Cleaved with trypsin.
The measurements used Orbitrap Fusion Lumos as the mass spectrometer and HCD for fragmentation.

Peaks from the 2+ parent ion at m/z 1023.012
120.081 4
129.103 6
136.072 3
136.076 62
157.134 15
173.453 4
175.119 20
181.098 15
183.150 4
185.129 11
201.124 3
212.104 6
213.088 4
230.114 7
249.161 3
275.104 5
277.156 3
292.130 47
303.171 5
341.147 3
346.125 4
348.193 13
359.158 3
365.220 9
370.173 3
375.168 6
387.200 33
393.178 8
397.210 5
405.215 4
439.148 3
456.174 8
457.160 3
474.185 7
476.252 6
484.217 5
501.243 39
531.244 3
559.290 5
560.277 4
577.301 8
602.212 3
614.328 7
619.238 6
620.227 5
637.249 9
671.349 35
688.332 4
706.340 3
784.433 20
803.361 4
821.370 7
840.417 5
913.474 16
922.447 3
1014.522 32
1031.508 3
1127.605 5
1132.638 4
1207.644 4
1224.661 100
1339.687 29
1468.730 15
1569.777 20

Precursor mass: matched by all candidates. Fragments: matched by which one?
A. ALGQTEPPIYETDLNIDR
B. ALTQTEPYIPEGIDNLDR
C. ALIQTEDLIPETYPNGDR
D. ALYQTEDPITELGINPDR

ALYQTEDPITELGINPDR (D). Compare the matched b and y ions: 2 for A, 2 for B, 2 for C and 20 for D.

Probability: 0.99
Annotated peaks: 175.119 is y1, 387.200 is y3, 501.243 is y4, 614.328 is y5, 671.349 is y6, 784.433 is y7, 913.474 is y8, 1014.522 is y9, 1127.605 is y10, 1224.661 is y11, 1339.687 is y12, 1468.730 is y13, 1569.777 is y14, 185.129 is b2, 348.193 is b3, 476.252 is b4, 577.301 is b5, 706.340 is b6, 821.370 is b7, 1031.508 is b9, 370.173 is y3-NH3, 484.217 is y4-NH3, 1207.644 is y11-NH3, 840.417 is y15-H2O^2+, 922.447 is y16-NH3^2+, 559.290 is b5-H2O, 560.277 is b5-NH3, 688.332 is b6-H2O, 803.361 is b7-H2O, 157.134 is a2, 212.104 is int. NP, 213.088 is int. DP, 230.114 is int. QT, 249.161 is int. LY-CO, 277.156 is int. LY, 292.130 is int. YQ, 341.147 is int. QTE-H2O, 346.125 is int. TED, 359.158 is int. QTE, 375.168 is int. YQT-H2O, 393.178 is int. YQT, 405.215 is int. LYQ, 474.185 is int. QTED, 136.076 is Y immonium